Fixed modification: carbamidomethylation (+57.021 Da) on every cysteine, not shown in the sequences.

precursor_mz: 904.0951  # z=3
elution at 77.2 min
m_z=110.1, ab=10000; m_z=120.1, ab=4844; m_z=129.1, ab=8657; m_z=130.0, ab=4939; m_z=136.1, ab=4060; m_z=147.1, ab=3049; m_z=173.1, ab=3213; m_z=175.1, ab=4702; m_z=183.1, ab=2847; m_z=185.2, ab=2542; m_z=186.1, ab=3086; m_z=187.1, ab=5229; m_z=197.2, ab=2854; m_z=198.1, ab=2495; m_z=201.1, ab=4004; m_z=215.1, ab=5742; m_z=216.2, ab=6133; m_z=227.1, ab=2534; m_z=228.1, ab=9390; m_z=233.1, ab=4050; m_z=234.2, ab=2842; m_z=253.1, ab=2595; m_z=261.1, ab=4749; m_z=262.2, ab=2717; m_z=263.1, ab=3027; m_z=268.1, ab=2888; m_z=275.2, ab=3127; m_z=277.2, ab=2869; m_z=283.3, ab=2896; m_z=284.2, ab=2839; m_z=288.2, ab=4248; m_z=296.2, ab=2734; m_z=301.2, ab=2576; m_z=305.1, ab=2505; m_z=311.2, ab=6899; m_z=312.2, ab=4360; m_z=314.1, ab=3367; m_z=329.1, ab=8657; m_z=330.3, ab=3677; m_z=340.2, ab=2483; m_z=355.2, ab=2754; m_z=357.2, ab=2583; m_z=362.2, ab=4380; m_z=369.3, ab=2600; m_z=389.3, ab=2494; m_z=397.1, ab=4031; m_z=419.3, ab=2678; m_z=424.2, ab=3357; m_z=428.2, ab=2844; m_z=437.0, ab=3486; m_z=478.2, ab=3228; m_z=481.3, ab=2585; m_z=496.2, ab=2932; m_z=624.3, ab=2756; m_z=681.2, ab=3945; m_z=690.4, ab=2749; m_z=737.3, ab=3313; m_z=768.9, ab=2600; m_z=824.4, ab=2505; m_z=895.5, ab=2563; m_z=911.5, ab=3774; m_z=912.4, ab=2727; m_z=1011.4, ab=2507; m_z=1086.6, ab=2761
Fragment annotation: 147.1: y1 +K; 275.2: y2 +K; 362.2: y3 +S; 624.3: y5 +FD; 737.3: y6 +L; 369.3: y6^2; 824.4: y7 +S; 911.5: y8 +S; 228.1: b2 +IN; 329.1: b3 +T; 129.1: y1-18; 301.2: a3; 110.1: imm H; 120.1: imm F; 912.4: y8+i
Likeliest peptide: INTLVPSHDEDFCGDVSSLFDSKK, 90%
Modifications: only the fixed ones
Elemental formula: C117H180N30O42S
Calculated mass: 2709.2592 Da
Mass error: +1.6 ppm
Matched intensity: 30%
Backbone bonds with an ion: 9 of 23
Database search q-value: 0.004
From protein: Uncharacterized protein (SPN3US_0107, G5DEK0)
Residues: 123-146
Precursor neutral mass: 2709.263 Da

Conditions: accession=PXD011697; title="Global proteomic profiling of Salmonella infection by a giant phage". The material is from Salmonella phage SPN3US. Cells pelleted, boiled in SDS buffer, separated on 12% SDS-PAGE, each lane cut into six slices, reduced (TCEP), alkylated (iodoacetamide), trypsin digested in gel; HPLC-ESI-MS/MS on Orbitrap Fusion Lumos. Recorded for this sample: material: cells; medium: M9CA medium with glucose. The sample was digested using trypsin. The data come from Orbitrap Fusion Lumos. MS2 resolution: low (0.5 m/z tolerance).